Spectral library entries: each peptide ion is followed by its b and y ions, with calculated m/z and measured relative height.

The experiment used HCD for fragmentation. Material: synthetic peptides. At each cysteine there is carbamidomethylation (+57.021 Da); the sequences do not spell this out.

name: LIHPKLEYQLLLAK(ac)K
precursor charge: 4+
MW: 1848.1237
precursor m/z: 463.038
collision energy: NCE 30
#	Peak m/z	RelativeIntensity	label
1	147.11	4	y1
2	197.13	1	b5³⁺
3	227.18	5	b2
4	251.17	7	y4²⁺
5	307.72	1	y5²⁺
6	317.22	31	y2
7	364.23	27	b3
8	374.88	3	b9³⁺
9	388.26	53	y3
10	416.26	2	b7²⁺
11	497.79	7	b8²⁺
12	501.34	100	y4
13	561.82	31	b9²⁺
14	589.38	1	b5
15	614.42	18	y5
16	618.36	21	b10²⁺
17	674.90	2	b11²⁺
18	702.47	2	b6
19	727.51	3	y6
20	831.51	4	b7
21	994.57	2	b8
22	1122.63	5	b9
23	1235.71	1	b10
//

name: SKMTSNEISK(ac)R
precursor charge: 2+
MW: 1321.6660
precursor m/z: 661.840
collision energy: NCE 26
#	Peak m/z	RelativeIntensity	label
1	175.12	9	y1
2	216.13	50	b2
3	345.22	4	y2
4	347.17	24	b3
5	432.26	21	y3
6	448.22	13	b4
7	535.25	4	b5
8	545.34	17	y4
9	554.28	6	y9²⁺
10	618.32	15	y10²⁺
11	649.30	1	b6
12	674.38	11	y5
13	778.34	4	b7
14	788.43	20	y6
15	875.46	42	y7
16	891.42	6	b8
17	976.51	76	y8
18	1107.55	100	y9
19	1148.56	1	b10
//

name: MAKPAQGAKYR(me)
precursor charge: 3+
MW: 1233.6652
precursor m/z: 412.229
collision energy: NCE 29
#	Peak m/z	RelativeIntensity	label
1	189.13	5	y1
2	203.08	4	b2
3	304.68	3	y5²⁺
4	352.20	7	y2
5	368.71	5	y6²⁺
6	404.23	11	y7²⁺
7	452.75	100	y8²⁺
8	480.29	8	y3
9	516.80	23	y9²⁺
10	551.33	4	y4
11	552.32	15	y10²⁺
12	608.35	22	y5
13	736.41	13	y6
14	807.45	11	y7
15	904.50	18	y8
//

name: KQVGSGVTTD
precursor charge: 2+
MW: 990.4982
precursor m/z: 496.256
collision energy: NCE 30
#	Peak m/z	RelativeIntensity	label
1	134.04	20	y1
2	235.09	100	y2
3	257.16	7	b2
4	336.14	20	y3
5	356.23	16	b3
6	379.21	9	b8²⁺
7	413.25	5	b4
8	500.28	8	b5
9	557.30	22	b6
10	656.37	67	b7
11	735.35	4	y8
12	757.42	57	b8
13	858.47	7	b9
//

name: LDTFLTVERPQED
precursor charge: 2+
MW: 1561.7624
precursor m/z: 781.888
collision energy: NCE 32
#	Peak m/z	RelativeIntensity	label
1	134.04	1	y1
2	229.12	22	b2
3	330.17	28	b3
4	477.23	9	b4
5	488.20	16	y4
6	590.32	3	b5
7	617.31	2	y10²⁺
8	644.30	19	y5
9	691.37	2	b6
10	773.34	37	y6
11	872.41	39	y7
12	973.46	100	y8
13	1075.58	7	b9
14	1086.54	45	y9
15	1233.61	13	y10
16	1334.66	6	y11
17	1449.69	3	y12
//

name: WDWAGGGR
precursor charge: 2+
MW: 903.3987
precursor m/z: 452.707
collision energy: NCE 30
#	Peak m/z	RelativeIntensity	label
1	175.12	4	y1
2	232.14	1	y2
3	289.16	6	y3
4	302.11	20	b2
5	302.15	2	y6²⁺
6	346.18	64	y4
7	417.22	100	y5
8	488.19	4	b3
9	559.23	1	b4
10	603.30	85	y6
11	718.33	45	y7
//